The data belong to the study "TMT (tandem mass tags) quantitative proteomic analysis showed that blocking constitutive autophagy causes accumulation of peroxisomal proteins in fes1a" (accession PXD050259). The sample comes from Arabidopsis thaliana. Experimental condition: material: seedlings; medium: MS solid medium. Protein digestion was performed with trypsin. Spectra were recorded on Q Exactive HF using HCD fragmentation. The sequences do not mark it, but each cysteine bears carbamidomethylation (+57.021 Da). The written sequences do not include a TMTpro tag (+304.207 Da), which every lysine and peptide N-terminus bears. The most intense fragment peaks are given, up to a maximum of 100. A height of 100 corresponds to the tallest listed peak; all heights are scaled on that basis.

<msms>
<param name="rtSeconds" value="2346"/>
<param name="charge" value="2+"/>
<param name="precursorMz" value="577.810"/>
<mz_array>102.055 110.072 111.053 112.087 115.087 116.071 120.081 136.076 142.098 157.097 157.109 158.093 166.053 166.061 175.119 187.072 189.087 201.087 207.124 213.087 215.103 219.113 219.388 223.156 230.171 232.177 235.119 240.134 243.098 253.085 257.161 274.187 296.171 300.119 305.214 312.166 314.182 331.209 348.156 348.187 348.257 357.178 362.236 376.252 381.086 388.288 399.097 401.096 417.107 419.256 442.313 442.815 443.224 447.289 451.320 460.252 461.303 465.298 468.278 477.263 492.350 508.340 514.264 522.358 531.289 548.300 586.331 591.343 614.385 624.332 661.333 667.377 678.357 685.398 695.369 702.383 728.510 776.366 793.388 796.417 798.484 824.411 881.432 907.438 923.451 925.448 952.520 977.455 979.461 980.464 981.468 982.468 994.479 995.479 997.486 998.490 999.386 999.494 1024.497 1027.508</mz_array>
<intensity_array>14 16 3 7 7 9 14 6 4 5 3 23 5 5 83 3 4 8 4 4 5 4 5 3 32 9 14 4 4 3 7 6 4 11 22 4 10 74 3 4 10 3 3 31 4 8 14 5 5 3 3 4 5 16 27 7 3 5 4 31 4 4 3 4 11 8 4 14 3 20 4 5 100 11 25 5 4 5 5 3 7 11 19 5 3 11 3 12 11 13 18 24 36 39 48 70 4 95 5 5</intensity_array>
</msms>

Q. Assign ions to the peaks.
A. y6 = 678.36, y1 = 175.12, y3 = 331.21, b2 = 477.26, b4 = 695.37, y1-17 = 158.09, intact tag = 305.21, b3 = 624.33, b6 = 881.43, F immonium = 120.08, E immonium = 102.06, y5 = 531.29, b5 = 824.41, y3-17 = 314.18, R-17 immonium = 112.09, y2-17 = 257.16, y4 = 460.25, y2 = 274.19, y7 = 793.39, a4 = 667.38, y4-17 = 443.22, y6-17 = 661.33, internal-FAE = 348.16, y5-17 = 514.26, y1-18 = 157.11, internal-AEGV = 357.18, a5 = 796.42, b1 = 362.24

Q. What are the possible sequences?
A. GDFAEGVR (99%)

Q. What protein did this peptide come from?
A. 3-hydroxyisobutyryl-CoA hydrolase-like protein 3, mitochondrial (At4g13360, Q9T0K7), residues 373 to 380; it is shared, with other genes numbering 2.

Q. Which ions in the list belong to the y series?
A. y1, y2, y3, y4, y5, y6 and y7.

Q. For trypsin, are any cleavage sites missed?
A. No site was missed.